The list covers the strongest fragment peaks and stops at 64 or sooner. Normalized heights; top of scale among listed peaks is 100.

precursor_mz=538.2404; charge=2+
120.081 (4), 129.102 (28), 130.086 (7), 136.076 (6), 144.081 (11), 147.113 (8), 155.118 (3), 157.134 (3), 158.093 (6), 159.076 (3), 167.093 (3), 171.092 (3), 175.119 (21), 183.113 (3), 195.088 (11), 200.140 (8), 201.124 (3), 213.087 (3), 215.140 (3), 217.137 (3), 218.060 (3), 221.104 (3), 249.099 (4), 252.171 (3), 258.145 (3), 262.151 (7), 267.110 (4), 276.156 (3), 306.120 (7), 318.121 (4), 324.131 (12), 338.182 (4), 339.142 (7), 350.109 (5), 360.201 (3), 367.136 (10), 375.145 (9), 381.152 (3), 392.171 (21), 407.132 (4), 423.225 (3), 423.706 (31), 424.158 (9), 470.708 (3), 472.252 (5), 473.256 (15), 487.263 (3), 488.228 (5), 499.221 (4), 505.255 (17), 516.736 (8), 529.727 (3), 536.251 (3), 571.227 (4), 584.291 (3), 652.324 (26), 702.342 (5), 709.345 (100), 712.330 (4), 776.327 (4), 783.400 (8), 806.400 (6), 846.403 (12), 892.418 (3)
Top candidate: (carb)-GEHGFIGC(cam)R
Posterior probability: 0.99
Modifications: carbamylation on the N-terminus and carbamidomethylation on C8
Elemental formula: C44H66N16O14S
Precursor error: -0.2 ppm
Bond coverage: 7 of 8
From protein: Fascin (FSCN1, Q16658)
Species: Homo sapiens
Observed mass: 1074.466 Da
What each peak is:
* 709.345 = y6
* 423.706 = y7^2
* 652.324 = y5
* 175.119 = y1
* 392.171 = y3
* 505.255 = y4
* 324.131 = int EHG
* 846.403 = y7
* 195.088 = int HG
* 367.136 = b3
* 375.145 = y3-NH3
* 424.158 = b4
* 306.120 = int EHG-H2O
* 339.142 = a3
* 158.093 = y1-NH3
* 488.228 = y8^2
* 318.121 = y2-NH3
* 249.099 = int EH-H2O
* 571.227 = b5
* 120.081 = immonium F
* 267.110 = int EH
* 218.060 = int GC(cam)
* 529.727 = p-NH3^2
* 167.093 = int HG-CO

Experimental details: Species of origin: Homo sapiens. Recorded for this sample: clinical group: histologically normal; time: fetal; material: heart; extract: basic reversed-phase peptide fractionation; method: basic reversed-phase fractionation, LTQ Orbitrap Elite; fraction: 11. Protease: trypsin. Note that fragmentation was by HCD.